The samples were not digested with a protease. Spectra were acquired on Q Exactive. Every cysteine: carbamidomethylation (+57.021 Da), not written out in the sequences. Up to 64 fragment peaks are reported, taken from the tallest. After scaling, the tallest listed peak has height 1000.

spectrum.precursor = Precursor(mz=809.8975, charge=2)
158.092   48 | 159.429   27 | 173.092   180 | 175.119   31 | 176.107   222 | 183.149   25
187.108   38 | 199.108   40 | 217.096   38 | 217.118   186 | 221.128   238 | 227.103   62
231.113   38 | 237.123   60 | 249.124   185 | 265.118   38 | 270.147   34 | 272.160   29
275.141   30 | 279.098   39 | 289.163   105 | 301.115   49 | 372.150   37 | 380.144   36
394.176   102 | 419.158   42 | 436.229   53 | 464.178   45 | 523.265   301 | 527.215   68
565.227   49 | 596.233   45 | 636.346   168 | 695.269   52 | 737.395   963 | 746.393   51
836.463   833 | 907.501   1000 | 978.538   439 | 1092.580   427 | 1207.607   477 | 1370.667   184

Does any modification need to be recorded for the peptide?
No, none.

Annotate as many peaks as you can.
175.119,y1 +R
289.163,y3 +GG
436.229,y4 +F
523.265,y5 +S
636.346,y6 +L
737.395,y7 +T
836.463,y8 +V
907.501,y9 +A
978.538,y10 +A
1092.580,y11 +N
1207.607,y12 +D
1370.667,y13 +Y
249.124,b2 +FT
527.215,b4 +YD
158.092,y1-NH3
231.113,b2-H2O
394.176,b3-H2O
695.269,b6-NH3
221.128,a2
237.123,TY-CO internal
265.118,TY internal
272.160,AVT internal
279.098,YD internal
301.115,DNA internal
372.150,DNAA internal
380.144,TYD internal
464.178,YDNA internal

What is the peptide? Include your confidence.
FTYDNAAVTLSFGGR
Assignment confidence: almost certain, 99%

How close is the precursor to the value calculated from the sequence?
By calculation the m/z is 809.8966, which means an error of +1.1 ppm.

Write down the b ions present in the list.
b2 and b4.

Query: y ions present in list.
y1, y3, y4, y5, y6, y7, y8, y9, y10, y11, y12 and y13.

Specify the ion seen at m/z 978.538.
It is y10 at m/z 978.538: the last 10 residues (AAVTLSFGGR), charge 1+.